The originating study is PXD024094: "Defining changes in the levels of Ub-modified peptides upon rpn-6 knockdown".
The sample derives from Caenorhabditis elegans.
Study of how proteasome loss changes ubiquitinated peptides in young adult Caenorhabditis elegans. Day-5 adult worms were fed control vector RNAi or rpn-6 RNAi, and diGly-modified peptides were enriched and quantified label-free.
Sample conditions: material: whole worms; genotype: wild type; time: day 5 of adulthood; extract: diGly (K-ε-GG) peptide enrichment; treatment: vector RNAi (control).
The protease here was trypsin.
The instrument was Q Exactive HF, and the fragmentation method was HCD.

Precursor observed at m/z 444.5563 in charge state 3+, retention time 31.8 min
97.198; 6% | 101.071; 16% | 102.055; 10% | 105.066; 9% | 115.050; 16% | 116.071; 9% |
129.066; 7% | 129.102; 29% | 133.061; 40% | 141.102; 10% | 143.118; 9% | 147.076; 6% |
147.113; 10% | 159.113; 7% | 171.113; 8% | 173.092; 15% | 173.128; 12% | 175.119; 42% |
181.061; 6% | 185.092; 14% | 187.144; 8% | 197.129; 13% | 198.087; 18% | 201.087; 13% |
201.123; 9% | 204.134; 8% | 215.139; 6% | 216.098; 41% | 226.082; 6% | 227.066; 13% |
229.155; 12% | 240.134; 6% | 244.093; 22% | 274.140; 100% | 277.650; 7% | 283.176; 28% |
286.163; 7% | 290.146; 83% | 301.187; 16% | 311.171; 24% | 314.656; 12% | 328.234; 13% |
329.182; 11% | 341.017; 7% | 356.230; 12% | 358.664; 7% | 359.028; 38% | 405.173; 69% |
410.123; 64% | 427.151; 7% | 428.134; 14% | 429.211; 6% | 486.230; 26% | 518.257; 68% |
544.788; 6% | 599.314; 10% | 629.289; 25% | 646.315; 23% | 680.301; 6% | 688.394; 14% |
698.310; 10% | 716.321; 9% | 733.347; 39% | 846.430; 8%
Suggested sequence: DQK[GG]LSQLDDR
Confidence in the match: 99%
Other candidates: none close
Mods: a diglycine remnant of ubiquitin on K3
Elemental formula: C53H90N18O22
Theoretical neutral mass: 1330.6477 Da
Precursor error: -0.5 ppm
Bonds covered: 8 of 9
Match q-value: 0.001
Precursor neutral mass: 1330.647 Da
Fragment matches:
97.198; 6% <?> | 101.071; 16% <immonium Q> | 102.055; 10% <?> | 105.066; 9% <?> | 115.050; 16% <?> | 116.071; 9% <?> |
129.066; 7% <?> | 129.102; 29% <?> | 133.061; 40% <?> | 141.102; 10% <?> | 143.118; 9% <?> | 147.076; 6% <?> |
147.113; 10% <?> | 159.113; 7% <?> | 171.113; 8% <?> | 173.092; 15% <?> | 173.128; 12% <int LS-CO> | 175.119; 42% <y1> |
181.061; 6% <?> | 185.092; 14% <?> | 187.144; 8% <?> | 197.129; 13% <?> | 198.087; 18% <?> | 201.087; 13% <?> |
201.123; 9% <int LS> | 204.134; 8% <?> | 215.139; 6% <?> | 216.098; 41% <a2> | 226.082; 6% <b2-H2O> | 227.066; 13% <b2-NH3> |
229.155; 12% <?> | 240.134; 6% <?> | 244.093; 22% <b2> | 274.140; 100% <?> | 277.650; 7% <?> | 283.176; 28% <?> |
286.163; 7% <?> | 290.146; 83% <y2> | 301.187; 16% <?> | 311.171; 24% <int LSQ-H2O> | 314.656; 12% <y5-H2O++> | 328.234; 13% <int K[GG]L-CO> |
329.182; 11% <int LSQ> | 341.017; 7% <?> | 356.230; 12% <int K[GG]L> | 358.664; 7% <y6-NH3++> | 359.028; 38% <?> | 405.173; 69% <y3> |
410.123; 64% <?> | 427.151; 7% <?> | 428.134; 14% <?> | 429.211; 6% <?> | 486.230; 26% <b3> | 518.257; 68% <y4> |
544.788; 6% <y8++> | 599.314; 10% <b4> | 629.289; 25% <y5-NH3> | 646.315; 23% <y5> | 680.301; 6% <?> | 688.394; 14% <?> |
698.310; 10% <?> | 716.321; 9% <y6-NH3> | 733.347; 39% <y6> | 846.430; 8% <y7>